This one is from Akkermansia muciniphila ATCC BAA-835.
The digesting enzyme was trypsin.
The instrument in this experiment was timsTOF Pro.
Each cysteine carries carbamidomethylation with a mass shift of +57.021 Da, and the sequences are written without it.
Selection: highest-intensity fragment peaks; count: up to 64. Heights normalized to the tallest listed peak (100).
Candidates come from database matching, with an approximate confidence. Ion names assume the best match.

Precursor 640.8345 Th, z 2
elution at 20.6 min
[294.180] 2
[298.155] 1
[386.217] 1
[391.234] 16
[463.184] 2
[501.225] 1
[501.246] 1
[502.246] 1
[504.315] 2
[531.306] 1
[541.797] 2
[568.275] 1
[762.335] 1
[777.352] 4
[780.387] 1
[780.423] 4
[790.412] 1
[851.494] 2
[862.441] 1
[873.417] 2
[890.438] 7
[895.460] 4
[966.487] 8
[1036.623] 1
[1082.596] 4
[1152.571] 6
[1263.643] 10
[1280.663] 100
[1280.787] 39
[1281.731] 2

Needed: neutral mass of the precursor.
A neutral mass of 1279.654 Da follows from (m/z − 1.00728) × 2.

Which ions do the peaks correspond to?
294.180 -> y_2; 298.155 -> b_2-NH3; 386.217 -> b_3; 391.234 -> y_3; 463.184 -> internal ADFE; 501.246 -> b_4; 504.315 -> y_4; 568.275 -> y_9-NH3++; 777.352 -> b_6; 780.423 -> y_6; 862.441 -> a_7; 873.417 -> b_7-NH3; 890.438 -> b_7; 895.460 -> y_7; 966.487 -> y_8; 1152.571 -> y_9; 1280.663 -> p

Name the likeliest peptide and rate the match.
* KWADFEIPFK: near certain, 99%

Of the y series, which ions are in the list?
y2, y3, y4, y6, y7, y8 and y9.

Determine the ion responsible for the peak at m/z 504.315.
m/z 504.315 = y_4; the last 4 residues (IPFK), charge 1+.